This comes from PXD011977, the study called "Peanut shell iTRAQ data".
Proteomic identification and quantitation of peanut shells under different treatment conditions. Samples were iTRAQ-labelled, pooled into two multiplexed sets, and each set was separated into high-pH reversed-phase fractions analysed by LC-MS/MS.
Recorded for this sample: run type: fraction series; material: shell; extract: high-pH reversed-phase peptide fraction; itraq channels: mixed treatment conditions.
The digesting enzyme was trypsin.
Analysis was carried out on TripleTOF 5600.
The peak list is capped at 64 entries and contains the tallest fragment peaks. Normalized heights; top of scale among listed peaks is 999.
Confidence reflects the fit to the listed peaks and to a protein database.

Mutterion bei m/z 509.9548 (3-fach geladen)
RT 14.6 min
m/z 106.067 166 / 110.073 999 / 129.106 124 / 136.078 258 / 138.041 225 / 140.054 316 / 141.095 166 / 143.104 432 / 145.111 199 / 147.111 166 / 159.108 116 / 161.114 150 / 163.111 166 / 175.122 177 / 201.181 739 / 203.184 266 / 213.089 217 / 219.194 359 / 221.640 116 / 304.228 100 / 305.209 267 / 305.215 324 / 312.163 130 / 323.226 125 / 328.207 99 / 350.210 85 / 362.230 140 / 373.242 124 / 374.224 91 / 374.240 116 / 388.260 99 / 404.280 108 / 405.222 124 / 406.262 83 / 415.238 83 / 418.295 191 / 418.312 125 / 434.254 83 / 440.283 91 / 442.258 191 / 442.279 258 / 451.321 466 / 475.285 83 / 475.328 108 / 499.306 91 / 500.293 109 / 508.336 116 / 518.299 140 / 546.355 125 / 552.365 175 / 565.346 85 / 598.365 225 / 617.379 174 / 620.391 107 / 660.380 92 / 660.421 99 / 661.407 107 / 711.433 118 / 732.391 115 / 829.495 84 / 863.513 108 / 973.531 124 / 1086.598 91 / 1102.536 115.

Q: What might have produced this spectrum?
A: (itraq8)-HLGSPDVIVMR - 98%

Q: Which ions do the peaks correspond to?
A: 110.073 [imm H], 305.215 [tag ion], 442.279 [b1], 175.122 [y1], 617.379 [y5], 973.531 [y9], 405.222 [y3], 221.640 [b1²⁺], 1086.598 [y10], 350.210 [b4²⁺], 415.238 [y7²⁺]

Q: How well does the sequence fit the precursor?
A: Error -7.9 ppm vs. calculated m/z 509.9588.

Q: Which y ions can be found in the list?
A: y1, y3, y5, y7, y9 and y10.